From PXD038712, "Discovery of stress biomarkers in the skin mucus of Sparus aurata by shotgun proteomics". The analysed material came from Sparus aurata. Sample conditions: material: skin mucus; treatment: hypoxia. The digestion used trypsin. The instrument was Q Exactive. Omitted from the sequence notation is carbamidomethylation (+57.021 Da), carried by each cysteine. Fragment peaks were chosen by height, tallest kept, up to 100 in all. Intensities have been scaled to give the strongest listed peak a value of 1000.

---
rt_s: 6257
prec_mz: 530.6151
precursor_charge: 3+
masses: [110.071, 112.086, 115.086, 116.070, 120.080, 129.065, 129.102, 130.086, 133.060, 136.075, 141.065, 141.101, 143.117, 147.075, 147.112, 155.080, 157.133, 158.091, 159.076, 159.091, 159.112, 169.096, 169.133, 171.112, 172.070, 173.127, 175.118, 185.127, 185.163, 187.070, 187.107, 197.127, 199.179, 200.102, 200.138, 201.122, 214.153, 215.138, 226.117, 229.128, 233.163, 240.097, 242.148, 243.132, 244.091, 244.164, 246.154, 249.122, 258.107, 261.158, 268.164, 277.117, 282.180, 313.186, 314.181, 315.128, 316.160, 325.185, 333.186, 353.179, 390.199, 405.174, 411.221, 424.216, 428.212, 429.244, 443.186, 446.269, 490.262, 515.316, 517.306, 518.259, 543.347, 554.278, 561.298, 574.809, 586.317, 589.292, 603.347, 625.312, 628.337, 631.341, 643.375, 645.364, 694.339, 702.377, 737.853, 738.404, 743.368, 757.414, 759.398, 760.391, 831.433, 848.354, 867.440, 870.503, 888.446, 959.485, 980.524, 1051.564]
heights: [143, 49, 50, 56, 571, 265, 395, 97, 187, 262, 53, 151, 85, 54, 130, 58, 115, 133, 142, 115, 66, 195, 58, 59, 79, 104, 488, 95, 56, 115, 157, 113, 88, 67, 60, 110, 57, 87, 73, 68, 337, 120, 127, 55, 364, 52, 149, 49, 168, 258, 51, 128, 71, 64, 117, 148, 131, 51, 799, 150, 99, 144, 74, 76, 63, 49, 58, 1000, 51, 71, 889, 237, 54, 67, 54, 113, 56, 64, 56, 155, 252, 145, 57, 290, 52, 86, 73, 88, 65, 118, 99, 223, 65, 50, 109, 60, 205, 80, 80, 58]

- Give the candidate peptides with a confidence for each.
  LFEQLAGADQAISAR
Est. probability: 0.99
Other contenders: none

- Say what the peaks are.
  immonium R-NH3 112.086 | immonium F 120.080 | internal-AG 129.065 | internal-SA-H2O 141.065 | internal-LA-CO 157.133 | y1-NH3 158.091 | internal-SA 159.076 | internal-IS-CO 173.127 | y1 175.118 | internal-LA 185.127 | internal-AD 187.070 | internal-QA 200.102 | internal-IS 201.122 | internal-QL-CO 214.153 | y2-NH3 229.128 | a2 233.163 | internal-EQ-H2O 240.097 | internal-QL 242.148 | internal-DQ 244.091 | y2 246.154 | internal-FE-CO 249.122 | internal-EQ 258.107 | b2 261.158 | internal-FE 277.117 | internal-QLA 313.186 | y6-H2O++ 314.181 | internal-ADQ 315.128 | y3-NH3 316.160 | y3 333.186 | b3 390.199 | internal-FEQ 405.174 | internal-DQAI 428.212 | y4-NH3 429.244 | y4 446.269 | a4 490.262 | y5 517.306 | b4 518.259 | a5 603.347 | y6-NH3 628.337 | b5 631.341 | y6 645.364 | b6 702.377 | y7-NH3 743.368 | b7 759.398 | y7 760.391 | y8 831.433 | y9 888.446 | y10 959.485

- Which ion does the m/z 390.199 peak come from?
  The signal at m/z 390.199 corresponds to b3, namely the first 3 residues (LFE), charge 1+.

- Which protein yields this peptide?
  Calpain 9 (CAPN9, A0A671TLG5), residues 521 to 535.

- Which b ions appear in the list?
  b2, b3, b4, b5, b6 and b7.